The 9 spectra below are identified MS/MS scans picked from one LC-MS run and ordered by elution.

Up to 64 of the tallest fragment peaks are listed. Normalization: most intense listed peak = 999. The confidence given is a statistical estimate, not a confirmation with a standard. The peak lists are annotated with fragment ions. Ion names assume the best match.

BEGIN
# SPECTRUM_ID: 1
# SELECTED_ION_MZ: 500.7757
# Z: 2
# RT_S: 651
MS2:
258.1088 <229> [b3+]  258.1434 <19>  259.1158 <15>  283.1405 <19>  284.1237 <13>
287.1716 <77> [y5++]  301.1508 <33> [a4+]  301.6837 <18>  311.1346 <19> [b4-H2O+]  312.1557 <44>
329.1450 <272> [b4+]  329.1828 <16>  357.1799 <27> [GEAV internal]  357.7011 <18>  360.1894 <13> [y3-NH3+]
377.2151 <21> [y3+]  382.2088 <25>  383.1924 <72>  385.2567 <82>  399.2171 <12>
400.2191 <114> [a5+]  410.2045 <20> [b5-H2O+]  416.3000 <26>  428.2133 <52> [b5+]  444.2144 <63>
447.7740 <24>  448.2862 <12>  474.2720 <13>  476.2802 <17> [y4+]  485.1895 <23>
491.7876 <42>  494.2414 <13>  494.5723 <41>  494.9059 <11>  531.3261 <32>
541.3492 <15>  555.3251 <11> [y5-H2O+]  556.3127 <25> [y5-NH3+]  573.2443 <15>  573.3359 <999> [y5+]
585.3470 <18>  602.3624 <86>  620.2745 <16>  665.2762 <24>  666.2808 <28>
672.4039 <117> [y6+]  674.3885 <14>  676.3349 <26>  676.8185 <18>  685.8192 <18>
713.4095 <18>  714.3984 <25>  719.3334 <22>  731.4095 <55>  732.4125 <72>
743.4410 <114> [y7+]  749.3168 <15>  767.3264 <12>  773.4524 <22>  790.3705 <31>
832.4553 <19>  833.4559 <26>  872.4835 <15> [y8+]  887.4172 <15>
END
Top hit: AGEAVPVTTR (prob. 99%)
Modified residues: none
Precursor mass error: +1.9 ppm
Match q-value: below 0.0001
Likely co-fragmented peptide: KEEDYTEADRLK/3 at m/z 499.58, with b2+ 258.1434, y3+ 416.3000, y4+ 531.3261, y5+ 602.3624, b5+ 665.2762, y6+ 731.4095, y7+ 832.4553

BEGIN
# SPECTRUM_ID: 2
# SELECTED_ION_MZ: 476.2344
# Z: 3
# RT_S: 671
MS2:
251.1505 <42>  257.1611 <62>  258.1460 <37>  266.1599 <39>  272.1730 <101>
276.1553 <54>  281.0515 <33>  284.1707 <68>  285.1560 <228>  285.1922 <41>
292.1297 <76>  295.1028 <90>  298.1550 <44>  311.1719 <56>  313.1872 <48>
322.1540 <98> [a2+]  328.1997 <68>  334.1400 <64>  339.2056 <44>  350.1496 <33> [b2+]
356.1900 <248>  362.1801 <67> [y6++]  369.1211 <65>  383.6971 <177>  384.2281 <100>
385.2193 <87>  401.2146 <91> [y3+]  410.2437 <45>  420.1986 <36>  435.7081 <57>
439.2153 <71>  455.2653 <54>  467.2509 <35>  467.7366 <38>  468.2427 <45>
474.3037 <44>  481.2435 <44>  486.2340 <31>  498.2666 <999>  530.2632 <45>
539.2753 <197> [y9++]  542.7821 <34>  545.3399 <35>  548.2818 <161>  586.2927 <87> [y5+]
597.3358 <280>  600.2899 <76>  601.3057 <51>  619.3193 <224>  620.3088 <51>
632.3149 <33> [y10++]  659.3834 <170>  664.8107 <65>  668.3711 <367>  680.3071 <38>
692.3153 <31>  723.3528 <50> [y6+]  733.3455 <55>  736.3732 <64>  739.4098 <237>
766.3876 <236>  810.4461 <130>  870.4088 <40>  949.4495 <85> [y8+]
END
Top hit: YWKPEHGQPER (prob. 90%)
Modified residues: none
Precursor mass error: +1.7 ppm
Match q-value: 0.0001
Likely co-fragmented peptide: AAAAAVPPER/2 at m/z 476.76, with b4+ 285.1560, b5+ 356.1900, y4+ 498.2666, y5+ 597.3358, y6+ 668.3711, y7+ 739.4098, y8+ 810.4461

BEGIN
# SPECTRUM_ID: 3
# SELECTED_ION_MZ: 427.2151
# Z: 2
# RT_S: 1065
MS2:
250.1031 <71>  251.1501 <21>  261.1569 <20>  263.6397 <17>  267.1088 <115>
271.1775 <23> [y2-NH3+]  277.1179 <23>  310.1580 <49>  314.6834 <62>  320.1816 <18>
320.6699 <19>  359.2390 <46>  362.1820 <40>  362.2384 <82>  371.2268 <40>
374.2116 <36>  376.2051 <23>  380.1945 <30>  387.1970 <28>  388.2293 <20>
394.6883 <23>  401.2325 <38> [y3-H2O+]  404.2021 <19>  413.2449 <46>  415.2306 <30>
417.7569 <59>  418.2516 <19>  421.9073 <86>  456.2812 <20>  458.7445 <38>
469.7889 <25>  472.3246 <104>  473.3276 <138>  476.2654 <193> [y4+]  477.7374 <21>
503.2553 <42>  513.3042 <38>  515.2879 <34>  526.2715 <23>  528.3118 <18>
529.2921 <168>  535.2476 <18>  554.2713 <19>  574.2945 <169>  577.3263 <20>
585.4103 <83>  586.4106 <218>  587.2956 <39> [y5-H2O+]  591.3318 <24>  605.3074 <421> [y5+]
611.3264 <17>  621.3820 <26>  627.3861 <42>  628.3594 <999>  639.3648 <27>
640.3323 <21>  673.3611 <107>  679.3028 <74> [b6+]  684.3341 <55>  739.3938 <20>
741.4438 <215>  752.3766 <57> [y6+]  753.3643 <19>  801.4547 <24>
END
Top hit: TFEGMIR (prob. 95%)
Modified residues: none
Precursor mass error: -0.9 ppm
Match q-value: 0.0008
Likely co-fragmented peptide: EHILLAR/2 at m/z 426.26, with b2+ 267.1088, y3+ 359.2390, b3+ 380.1945, y4+ 472.3246, y5+ 585.4103

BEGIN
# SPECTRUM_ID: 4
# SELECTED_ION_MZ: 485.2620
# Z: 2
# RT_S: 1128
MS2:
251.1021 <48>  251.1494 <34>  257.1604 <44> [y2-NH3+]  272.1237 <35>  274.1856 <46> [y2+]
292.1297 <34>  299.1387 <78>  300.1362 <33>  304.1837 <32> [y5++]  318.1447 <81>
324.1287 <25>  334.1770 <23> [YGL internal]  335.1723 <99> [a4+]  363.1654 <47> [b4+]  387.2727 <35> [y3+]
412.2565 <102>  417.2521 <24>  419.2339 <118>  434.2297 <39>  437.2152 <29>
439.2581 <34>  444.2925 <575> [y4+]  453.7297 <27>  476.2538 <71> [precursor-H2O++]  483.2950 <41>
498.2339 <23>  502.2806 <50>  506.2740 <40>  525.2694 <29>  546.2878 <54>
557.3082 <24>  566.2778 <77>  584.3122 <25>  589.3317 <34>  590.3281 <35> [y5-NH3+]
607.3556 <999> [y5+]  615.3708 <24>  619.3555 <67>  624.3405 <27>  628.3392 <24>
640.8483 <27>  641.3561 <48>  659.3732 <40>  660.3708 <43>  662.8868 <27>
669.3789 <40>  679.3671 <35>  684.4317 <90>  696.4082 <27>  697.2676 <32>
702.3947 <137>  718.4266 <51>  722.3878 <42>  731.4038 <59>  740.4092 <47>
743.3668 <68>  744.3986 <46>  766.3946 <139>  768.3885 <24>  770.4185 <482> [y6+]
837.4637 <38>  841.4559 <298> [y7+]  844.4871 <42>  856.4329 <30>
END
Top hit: GAAYYGLVR (prob. 99%)
Modified residues: none
Precursor mass error: +1.5 ppm
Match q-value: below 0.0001
Likely co-fragmented peptide: SSLDAHLAAGLGSAGK/3 at m/z 485.59, with y7+ 589.3317, y8+ 660.3708, y9+ 731.4038, y10+ 844.4871

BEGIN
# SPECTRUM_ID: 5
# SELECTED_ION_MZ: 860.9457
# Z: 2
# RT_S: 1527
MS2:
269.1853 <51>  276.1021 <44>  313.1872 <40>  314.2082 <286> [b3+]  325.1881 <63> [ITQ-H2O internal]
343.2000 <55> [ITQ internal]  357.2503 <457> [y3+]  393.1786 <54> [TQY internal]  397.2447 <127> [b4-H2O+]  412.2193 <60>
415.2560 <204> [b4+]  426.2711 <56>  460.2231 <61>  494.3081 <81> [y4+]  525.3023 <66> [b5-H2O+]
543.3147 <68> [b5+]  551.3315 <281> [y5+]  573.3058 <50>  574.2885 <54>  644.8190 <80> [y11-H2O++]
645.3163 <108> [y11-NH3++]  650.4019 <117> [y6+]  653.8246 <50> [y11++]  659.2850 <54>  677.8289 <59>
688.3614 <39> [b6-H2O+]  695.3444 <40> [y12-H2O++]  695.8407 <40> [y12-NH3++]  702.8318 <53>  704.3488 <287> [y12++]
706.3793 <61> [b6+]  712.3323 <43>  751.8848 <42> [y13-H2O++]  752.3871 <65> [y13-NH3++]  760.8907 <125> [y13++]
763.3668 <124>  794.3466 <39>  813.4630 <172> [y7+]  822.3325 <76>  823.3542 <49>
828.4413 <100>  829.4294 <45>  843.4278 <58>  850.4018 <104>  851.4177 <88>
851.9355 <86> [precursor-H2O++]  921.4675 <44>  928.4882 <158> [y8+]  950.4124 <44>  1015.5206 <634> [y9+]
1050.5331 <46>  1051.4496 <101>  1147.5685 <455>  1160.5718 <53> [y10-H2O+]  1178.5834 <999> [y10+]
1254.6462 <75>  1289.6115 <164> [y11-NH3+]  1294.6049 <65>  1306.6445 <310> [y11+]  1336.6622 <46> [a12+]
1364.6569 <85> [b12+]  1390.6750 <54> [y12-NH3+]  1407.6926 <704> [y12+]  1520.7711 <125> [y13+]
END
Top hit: SLITQYSDYVGHPIK (prob. 99%)
Modified residues: none
Precursor mass error: -3.7 ppm
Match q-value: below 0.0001
From protein: Chaperone protein HtpG (htpG, Q1CZI7)
Likely co-fragmented peptide: IAIQM[Oxidation]PSLSPTMTEGK/2 at m/z 860.43, with b4+ 426.2711, b5+ 573.3058, y7+ 763.3668, y8+ 850.4018, y11+ 1147.5685, y12+ 1294.6049

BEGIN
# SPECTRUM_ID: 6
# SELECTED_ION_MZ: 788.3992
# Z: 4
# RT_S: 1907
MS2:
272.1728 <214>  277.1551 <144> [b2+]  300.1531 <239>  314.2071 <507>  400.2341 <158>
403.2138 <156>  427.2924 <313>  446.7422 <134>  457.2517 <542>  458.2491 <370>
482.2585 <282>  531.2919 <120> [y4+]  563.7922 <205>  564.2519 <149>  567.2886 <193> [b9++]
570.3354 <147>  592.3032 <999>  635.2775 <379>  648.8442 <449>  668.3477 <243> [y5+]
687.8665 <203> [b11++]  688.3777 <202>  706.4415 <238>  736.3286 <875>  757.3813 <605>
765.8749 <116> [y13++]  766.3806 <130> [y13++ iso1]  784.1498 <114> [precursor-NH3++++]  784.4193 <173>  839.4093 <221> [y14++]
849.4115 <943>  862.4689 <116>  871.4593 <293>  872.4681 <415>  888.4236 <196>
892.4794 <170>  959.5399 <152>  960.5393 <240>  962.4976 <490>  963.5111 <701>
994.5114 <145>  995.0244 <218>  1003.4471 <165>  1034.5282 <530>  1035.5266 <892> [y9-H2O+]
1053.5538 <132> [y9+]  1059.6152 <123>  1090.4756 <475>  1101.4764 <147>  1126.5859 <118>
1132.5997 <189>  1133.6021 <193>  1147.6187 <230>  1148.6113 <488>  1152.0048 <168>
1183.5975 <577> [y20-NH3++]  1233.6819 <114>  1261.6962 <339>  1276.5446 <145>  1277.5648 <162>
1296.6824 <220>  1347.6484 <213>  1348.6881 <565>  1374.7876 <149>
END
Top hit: YLEKPHHVEIQVFADQYGNTIHLNER (prob. 90%)
Modified residues: none
Precursor mass error: -0.2 ppm
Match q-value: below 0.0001
Likely co-fragmented peptide: TVILLYSDVLGPQR/2 at m/z 787.45, with b3+ 314.2071, y3+ 400.2341, b4+ 427.2924, y4+ 457.2517, y5+ 570.3354, y9+ 1034.5282, y10+ 1147.6187

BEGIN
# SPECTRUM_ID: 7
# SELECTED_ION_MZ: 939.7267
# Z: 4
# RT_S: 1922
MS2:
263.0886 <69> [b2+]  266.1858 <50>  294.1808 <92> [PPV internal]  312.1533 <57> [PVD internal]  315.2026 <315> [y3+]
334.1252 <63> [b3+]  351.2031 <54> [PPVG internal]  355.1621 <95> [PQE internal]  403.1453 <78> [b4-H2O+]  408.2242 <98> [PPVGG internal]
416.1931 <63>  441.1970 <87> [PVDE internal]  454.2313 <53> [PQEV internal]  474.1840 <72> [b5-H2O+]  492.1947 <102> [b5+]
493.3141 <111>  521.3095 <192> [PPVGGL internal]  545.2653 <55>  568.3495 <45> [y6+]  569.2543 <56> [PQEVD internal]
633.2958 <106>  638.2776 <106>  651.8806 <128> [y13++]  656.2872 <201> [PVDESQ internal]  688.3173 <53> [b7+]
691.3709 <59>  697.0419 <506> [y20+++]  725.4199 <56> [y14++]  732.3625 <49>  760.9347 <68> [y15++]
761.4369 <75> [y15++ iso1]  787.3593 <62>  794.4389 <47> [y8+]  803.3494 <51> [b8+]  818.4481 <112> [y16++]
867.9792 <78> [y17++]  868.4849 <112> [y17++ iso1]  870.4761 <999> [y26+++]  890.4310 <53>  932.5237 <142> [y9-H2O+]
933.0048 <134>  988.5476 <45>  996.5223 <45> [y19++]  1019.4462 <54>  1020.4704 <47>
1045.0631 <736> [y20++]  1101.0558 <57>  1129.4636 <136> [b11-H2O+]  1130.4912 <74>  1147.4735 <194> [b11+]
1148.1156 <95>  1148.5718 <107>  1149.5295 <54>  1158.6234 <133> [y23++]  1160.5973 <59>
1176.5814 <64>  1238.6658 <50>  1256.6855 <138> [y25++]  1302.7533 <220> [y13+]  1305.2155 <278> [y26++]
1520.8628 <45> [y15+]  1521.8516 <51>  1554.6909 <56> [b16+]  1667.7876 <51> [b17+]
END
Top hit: MMASAPVDESQPPVGGLPQEVDAFPAALRPEGPVPAK (prob. 99%)
Modified residues: none
Precursor mass error: +2.1 ppm
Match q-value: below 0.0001

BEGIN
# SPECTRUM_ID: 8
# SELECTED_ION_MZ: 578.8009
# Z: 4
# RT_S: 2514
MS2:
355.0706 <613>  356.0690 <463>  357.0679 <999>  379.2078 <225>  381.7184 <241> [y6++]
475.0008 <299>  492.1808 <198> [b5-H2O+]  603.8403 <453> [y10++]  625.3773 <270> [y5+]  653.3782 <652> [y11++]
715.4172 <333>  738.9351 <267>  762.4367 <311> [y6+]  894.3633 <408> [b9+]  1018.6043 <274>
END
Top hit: EAGHDPETGIVSLMLHTLVHR (prob. 90%)
Modified residues: none
Precursor mass error: +0.1 ppm
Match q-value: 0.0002
From protein: Luciferase-like monooxygenase family protein (MXAN_3937, Q1D5F6)

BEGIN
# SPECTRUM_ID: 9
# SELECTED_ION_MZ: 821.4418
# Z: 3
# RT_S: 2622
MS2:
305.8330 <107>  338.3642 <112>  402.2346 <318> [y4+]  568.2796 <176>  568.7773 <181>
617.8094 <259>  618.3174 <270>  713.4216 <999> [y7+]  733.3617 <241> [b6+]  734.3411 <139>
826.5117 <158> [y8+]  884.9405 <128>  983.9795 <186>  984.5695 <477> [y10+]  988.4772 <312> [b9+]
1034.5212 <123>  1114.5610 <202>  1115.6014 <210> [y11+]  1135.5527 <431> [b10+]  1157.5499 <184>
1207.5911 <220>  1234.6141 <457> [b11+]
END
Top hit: LPEYMVPSAFVLMGTLPLTPTGK (prob. 90%)
Modified residues: none
Precursor mass error: +1.4 ppm
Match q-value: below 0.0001
From protein: Non-ribosomal peptide synthase/polyketide synthase (HNV28_00820, A0A7Y4MPZ5)

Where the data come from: Sampled organism(s): Myxococcus xanthus. The study asks how the diguanylate cyclase DmxA is recruited to the cell division site in Myxococcus xanthus and how its cytokinesis-timed c-di-GMP burst yields phenotypically similar daughter cells. Proximity labelling with miniTurbo-tagged baits (DmxA, FtsK) versus an sfGFP-miniTurbo control was used in cephalexin-treated cells to find divisome partners. Digested with trypsin. Fragment spectra were generated by HCD and measured on Orbitrap Exploris 480.